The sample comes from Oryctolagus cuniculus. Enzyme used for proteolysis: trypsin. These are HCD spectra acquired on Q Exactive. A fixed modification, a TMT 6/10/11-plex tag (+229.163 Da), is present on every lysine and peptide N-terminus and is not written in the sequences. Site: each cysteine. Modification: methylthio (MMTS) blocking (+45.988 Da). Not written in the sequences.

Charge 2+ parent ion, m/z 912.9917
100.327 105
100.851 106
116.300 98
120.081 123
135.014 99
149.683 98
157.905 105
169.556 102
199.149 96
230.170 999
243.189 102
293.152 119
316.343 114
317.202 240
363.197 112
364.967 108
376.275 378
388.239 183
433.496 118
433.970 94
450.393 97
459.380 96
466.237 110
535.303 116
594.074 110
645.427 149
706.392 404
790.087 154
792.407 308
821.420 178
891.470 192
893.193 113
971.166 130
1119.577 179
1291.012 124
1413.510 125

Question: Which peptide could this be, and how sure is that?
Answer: {"SAFQEVLDSAGDK": "99%"}

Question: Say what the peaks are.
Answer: 120.081 [Imm-F] | 230.170 [cleaved tag] | 317.202 [b_1] | 376.275 [y_1] | 388.239 [b_2] | 535.303 [b_3] | 706.392 [y_5] | 792.407 [b_5] | 821.420 [y_6] | 891.470 [b_6] | 1119.577 [b_8]

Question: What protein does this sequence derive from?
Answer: Thioredoxin (TXN, P08628), residues 9 to 21.